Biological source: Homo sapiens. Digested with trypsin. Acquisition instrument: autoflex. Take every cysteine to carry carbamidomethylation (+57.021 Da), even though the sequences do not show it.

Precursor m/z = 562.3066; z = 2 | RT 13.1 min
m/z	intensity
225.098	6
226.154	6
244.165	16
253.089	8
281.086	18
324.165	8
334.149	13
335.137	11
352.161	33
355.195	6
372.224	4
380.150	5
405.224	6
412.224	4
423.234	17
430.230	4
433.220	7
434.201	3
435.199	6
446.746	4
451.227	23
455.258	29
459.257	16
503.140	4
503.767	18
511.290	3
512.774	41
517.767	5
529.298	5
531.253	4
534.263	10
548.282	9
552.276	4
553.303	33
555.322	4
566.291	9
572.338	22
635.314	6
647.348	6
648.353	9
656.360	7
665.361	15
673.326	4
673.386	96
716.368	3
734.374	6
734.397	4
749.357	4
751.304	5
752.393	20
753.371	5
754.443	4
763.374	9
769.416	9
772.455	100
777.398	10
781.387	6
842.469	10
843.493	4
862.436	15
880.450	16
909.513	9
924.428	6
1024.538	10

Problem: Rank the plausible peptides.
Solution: VN(deam)HVTLSQPK (prob. 99%)

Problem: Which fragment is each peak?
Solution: y_7 (772.455), y_6 (673.386), y_9^2 (512.774), b_3 (352.161), parent-H2O^2 (553.303), y_8^2 (455.258), b_4 (451.227), y_5 (572.338), b_7 (752.393), y_9-H2O^2 (503.767), a_4 (423.234), y_4 (459.257), b_8 (880.450), y_2 (244.165), b_6 (665.361), b_8-H2O (862.436), b_3-H2O (334.149), b_3-NH3 (335.137), y_9 (1024.538), b_5-H2O (534.263), y_8 (909.513), a_3 (324.165), y_6-NH3 (656.360), b_4-H2O (433.220), b_6-H2O (647.348), y_3-NH3 (355.195), y_2-H2O (226.154), y_3 (372.224), y_7-H2O (754.443), internal TLSQ (430.230), y_8-NH3^2 (446.746), b_5 (552.276), b_4-NH3 (434.201)

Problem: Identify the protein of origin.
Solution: Beta-2-microglobulin (B2M, P61769), residues 102 to 111.

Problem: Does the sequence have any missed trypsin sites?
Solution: No.

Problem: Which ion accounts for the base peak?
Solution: Peak m/z 772.455 -> y_7: the last 7 residues (VTLSQPK), charge 1+.